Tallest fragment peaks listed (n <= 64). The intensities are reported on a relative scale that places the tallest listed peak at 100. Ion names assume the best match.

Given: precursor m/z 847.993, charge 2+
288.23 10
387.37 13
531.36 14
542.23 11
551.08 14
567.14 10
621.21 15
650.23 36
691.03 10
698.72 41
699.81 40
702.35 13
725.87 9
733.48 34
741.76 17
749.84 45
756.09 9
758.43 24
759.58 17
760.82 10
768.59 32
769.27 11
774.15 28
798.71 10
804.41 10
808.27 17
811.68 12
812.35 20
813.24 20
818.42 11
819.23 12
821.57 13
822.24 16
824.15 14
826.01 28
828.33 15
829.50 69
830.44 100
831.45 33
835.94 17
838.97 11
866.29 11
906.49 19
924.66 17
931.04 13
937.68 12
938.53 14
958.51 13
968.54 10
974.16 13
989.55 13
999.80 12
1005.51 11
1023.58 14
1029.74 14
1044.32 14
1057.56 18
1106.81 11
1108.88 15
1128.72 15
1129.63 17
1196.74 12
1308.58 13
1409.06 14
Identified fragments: 288.23 [y2 +LR], 387.37 [y3 +V], 758.43 [y7], 829.50 [y8 +A], 958.51 [y9 +E], 1057.56 [y10 +V], 1128.72 [y11 +A], 937.68 [b10], 1308.58 [b14], 838.97 [p-H2O(2+)]
Rank 1: LVAGLLAVEAGQDAVLR (almost certain)
Monoisotopic mass: 1693.9727 Da; Matched intensity: 16%; Backbone bonds with an ion: 7 of 16; Protein match: Desiccation-related protein PCC13-62 (KP509_19G026400, A0A8T2SIP3); Protein positions: 196-212; Species: Ceratopteris richardii; Observed mass: 1693.971 Da; Order taken from the database: L1-L6, G11-A14, L16-R17

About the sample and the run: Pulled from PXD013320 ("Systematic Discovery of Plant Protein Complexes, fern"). This one is from Ceratopteris richardii. The sample: run type: fraction series; material: frond extract; extract: native extract, size exclusion chromatography. Proteolysis: trypsin. The peptides were measured on Orbitrap Fusion. Low-resolution MS/MS; allow 0.5 m/z on fragment masses.